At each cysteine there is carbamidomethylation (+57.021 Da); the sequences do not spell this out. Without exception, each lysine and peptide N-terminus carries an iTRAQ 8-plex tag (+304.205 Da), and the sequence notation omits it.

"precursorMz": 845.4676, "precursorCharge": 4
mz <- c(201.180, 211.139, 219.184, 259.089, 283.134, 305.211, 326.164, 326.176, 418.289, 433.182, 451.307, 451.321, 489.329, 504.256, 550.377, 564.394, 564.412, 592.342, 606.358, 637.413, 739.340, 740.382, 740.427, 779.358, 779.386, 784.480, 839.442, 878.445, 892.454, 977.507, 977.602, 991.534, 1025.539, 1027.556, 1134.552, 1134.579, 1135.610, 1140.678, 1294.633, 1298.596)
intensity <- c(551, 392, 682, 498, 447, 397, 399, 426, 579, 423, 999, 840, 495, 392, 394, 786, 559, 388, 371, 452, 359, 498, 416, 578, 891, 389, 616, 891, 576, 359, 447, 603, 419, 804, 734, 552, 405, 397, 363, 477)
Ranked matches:
1. N[Deamidated]GSSQVLQSLDPANPLLAQLGDAFSVK [moderate, 80%]
Peaks accounted for:
779.386 b5
878.445 b6
451.321 y1
1027.556 y7
991.534 b7
637.413 y3
305.211 cleaved tag
1140.678 y8
550.377 y2
784.480 y4
606.358 internal-PANPLL

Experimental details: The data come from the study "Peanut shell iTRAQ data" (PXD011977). In terms of species, the sample is from Arachis hypogaea. The peptides result from digestion with trypsin. Which instrument? TripleTOF 5600.